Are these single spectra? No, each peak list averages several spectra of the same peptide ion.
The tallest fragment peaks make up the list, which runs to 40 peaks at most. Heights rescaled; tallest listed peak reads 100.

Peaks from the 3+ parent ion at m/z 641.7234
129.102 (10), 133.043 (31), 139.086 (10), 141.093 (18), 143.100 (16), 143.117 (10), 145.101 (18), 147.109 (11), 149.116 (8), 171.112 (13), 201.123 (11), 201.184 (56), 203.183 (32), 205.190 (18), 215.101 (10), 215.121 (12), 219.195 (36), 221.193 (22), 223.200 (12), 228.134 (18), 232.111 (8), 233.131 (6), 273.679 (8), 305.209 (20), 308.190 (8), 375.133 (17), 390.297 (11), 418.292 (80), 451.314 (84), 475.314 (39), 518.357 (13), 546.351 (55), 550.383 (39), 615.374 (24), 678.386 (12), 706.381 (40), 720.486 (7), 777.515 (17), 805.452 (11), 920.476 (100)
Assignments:
451.31  y1 +K(itraq8)
550.38  y2 +V
720.49  y4 +GL
777.52  y5 +G
418.29  b1 +(itraq8)-L
475.31  b2 +G
546.35  b3 +A
706.38  b4 +C(cam)
805.45  b5 +V
920.48  b6 +D
390.30  a1
518.36  a3
678.39  a4
143.12  int LG-CO
171.11  int LG
215.10  int VD
228.13  int LGG
375.13  int C(cam)VD
133.04  Imm-C(cam)
305.21  whole tag
Match: (itraq8)-LGAC(cam)VDLLGGLVK(itraq8) - 99%
Modifications: an iTRAQ 8-plex tag on the N-terminus, carbamidomethylation on C4 and an iTRAQ 8-plex tag on K13; Formula: C72[13C]14H151N21[15N]2O23S; Intensity explained: 65%; Bond coverage: 10 of 12; Residues whose order the peaks leave open: G10-L11

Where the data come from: The sample derives from Arabidopsis thaliana. Frag. method: HCD.